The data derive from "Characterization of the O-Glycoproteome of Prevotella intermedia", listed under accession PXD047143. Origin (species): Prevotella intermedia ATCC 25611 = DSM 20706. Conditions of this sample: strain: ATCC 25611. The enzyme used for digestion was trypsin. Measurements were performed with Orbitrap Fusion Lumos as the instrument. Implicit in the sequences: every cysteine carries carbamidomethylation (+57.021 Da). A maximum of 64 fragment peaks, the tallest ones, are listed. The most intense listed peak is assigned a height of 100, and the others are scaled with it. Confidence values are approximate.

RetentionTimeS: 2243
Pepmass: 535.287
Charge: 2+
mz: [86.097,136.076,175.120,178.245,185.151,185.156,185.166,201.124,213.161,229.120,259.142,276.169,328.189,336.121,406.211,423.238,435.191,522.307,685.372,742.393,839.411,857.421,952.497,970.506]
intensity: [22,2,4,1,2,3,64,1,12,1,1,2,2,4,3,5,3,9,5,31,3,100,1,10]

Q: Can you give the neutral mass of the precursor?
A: That works out to 1068.559 Da: (m/z − 1.00728) × 2.

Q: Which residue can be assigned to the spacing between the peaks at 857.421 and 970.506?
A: Peak-to-peak difference 113.085; matches leucine or isoleucine (L/I), residue mass 113.084.

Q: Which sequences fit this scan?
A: {"VIDGYVFTR": 0.99}

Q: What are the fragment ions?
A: L/I immonium (86.097), Y immonium (136.076), y1 (175.120), a2 (185.166), internal ID-CO (201.124), b2 (213.161), internal ID (229.120), y2-NH3 (259.142), y2 (276.169), b3 (328.189), internal DGY (336.121), y3-NH3 (406.211), y3 (423.238), internal DGYV (435.191), y4 (522.307), y5 (685.372), y6 (742.393), y7-H2O (839.411), y7 (857.421), y8-H2O (952.497), y8 (970.506)

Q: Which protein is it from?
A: DUF4595 domain-containing protein (CTM59_12480, A0A2M8TI63), residues 53 to 61 (shared; other genes: 5).